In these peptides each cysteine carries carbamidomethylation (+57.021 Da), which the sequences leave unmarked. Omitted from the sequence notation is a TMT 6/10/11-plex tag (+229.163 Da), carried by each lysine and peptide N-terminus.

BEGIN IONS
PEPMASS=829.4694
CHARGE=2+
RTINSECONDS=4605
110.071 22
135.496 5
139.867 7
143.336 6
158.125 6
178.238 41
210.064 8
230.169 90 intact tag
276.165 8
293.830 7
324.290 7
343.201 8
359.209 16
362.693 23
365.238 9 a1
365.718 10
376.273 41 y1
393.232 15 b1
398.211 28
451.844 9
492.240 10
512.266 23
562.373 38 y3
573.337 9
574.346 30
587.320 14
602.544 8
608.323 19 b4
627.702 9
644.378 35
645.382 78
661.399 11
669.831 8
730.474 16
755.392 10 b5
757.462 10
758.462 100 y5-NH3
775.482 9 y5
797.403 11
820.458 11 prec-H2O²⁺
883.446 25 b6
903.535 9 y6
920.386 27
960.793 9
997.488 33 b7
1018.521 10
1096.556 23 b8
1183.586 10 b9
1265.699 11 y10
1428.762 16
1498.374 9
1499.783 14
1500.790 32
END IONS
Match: YGGTFQNVSVK, very high
Modified residues: only the fixed ones | Molecular formula: C70[13C]8H122N16[15N]2O21 | Precursor error: +0.1 ppm | Matched intensity: 43% | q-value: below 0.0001

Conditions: Organism of origin: Felis catus. The sample: material: kidney cortex. Enzyme: trypsin. The peptides were measured on Orbitrap Fusion Lumos.